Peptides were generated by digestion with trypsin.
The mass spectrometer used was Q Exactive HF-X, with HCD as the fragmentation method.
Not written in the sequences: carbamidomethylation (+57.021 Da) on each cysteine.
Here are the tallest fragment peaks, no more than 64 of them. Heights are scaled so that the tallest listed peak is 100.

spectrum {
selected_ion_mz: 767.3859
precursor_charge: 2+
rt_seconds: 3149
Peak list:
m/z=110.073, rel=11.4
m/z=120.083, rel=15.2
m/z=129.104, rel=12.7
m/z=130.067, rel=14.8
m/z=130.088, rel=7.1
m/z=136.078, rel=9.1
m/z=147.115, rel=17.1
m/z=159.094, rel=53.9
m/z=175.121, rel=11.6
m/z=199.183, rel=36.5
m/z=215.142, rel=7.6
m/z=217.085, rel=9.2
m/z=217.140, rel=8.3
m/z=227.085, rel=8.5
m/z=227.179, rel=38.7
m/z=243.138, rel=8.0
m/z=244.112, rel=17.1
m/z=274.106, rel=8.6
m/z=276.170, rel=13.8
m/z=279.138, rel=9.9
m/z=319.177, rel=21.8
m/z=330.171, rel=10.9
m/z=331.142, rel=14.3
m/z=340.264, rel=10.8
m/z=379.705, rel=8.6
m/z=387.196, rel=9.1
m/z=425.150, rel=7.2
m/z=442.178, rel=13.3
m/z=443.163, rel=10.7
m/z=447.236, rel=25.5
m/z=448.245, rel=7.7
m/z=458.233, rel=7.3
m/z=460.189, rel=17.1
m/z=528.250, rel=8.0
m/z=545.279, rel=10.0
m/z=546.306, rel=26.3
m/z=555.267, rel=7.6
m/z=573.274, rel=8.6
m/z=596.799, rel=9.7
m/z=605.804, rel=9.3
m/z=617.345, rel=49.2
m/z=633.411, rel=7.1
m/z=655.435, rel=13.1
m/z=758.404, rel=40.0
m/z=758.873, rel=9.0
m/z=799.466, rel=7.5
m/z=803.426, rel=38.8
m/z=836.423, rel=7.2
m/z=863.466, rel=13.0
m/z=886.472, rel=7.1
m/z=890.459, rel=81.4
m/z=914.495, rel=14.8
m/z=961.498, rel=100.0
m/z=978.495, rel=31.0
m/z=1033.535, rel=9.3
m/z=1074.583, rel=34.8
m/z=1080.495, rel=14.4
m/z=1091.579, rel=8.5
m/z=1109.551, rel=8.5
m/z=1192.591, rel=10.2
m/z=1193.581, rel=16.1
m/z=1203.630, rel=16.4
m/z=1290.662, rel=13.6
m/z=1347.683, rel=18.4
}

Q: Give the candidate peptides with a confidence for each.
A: WGSELASWAVQGSR
Confidence: high, 99%

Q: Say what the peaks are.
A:
immonium W: 159.09
y(1): 175.12
int. EL-CO: 215.14
int. SE: 217.09
int. EL: 243.14
b(2): 244.11
int. GSE: 274.11
y(3): 319.18
int. SEL: 330.17
b(3): 331.14
int. GSEL: 387.20
b(4)-H2O: 442.18
y(4): 447.24
b(4): 460.19
a(5): 545.28
y(5): 546.31
b(5)-H2O: 555.27
b(5): 573.27
y(6): 617.35
precursor-NH3 2+: 758.87
y(7): 803.43
y(8): 890.46
y(9): 961.50
y(10): 1074.58
y(11): 1203.63
y(12): 1290.66
y(13): 1347.68
Probable co-eluting peptide: ILILDEATSSVDTR, 2+, precursor 766.92. Ions: b(2) 227.18, y(2) 276.17, b(3) 340.26, y(8) 836.42, y(10) 1080.50, y(11) 1193.58